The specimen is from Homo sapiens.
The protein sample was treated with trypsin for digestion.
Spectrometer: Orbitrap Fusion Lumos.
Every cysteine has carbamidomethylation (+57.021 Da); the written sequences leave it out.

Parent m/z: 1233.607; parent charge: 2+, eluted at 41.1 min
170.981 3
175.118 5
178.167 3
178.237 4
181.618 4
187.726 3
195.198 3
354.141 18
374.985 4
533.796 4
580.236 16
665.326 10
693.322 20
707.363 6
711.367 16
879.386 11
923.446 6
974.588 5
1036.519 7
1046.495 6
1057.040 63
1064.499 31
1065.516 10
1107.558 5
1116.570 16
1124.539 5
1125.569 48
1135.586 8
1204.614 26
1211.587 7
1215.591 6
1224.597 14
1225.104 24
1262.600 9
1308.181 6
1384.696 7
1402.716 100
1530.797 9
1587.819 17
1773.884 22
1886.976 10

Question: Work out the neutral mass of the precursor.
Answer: The neutral mass is 2465.199 Da, from (m/z − 1.00728) × 2.

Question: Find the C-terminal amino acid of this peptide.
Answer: Arginine, written R.

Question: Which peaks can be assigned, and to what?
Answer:
y1: 175.118
y7: 707.363
y9: 923.446
y10: 1036.519
y11: 1107.558
y12: 1204.614
y14: 1402.716
y15: 1530.797
y16: 1587.819
y18: 1773.884
y19: 1886.976
y21^2: 1057.040
y22^2: 1125.569
b3: 354.141
b5: 580.236
b6: 693.322
b8: 879.386
b10: 1064.499
b12: 1262.600
b21^2: 1046.495
y14-H2O: 1384.696
y22-H2O^2: 1116.570
a6: 665.326
parent-H2O^2: 1224.597
parent-NH3^2: 1225.104

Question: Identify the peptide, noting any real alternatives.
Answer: TDHPEIGEGKPTPALSEASSSSIR
Probability: 0.99
Could also be: none

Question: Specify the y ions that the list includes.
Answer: y1, y7, y9, y10, y11, y12, y14, y15, y16, y18, y19, y21 and y22.